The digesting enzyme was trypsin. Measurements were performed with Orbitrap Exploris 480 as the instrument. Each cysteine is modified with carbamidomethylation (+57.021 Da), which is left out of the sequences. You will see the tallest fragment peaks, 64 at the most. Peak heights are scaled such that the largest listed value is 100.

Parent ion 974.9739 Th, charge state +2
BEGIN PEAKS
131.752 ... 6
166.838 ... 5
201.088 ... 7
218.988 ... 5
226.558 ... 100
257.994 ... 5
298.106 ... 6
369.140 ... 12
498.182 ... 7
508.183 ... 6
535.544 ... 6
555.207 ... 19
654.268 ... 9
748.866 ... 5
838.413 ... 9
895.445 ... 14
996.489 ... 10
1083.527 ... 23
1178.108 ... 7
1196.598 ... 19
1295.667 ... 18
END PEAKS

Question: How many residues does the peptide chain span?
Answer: Residues: 19.

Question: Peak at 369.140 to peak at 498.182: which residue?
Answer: Between the peaks lies a gap of 129.042, matching glutamate (E), for which the residue mass is 129.043.

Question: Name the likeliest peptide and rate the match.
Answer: (pyro)-QGEAEGVVISTGPNTFFGR, secure, 99%

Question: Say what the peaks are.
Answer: 201.09 is internal EA | 298.11 is b3 | 369.14 is b4 | 498.18 is b5 | 555.21 is b6 | 654.27 is b7 | 838.41 is y7 | 895.45 is y8 | 996.49 is y9 | 1083.53 is y10 | 1196.60 is y11 | 1295.67 is y12

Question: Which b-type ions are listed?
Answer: b3, b4, b5, b6 and b7.

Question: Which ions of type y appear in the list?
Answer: y7, y8, y9, y10, y11 and y12.

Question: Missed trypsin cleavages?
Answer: No missed cleavages.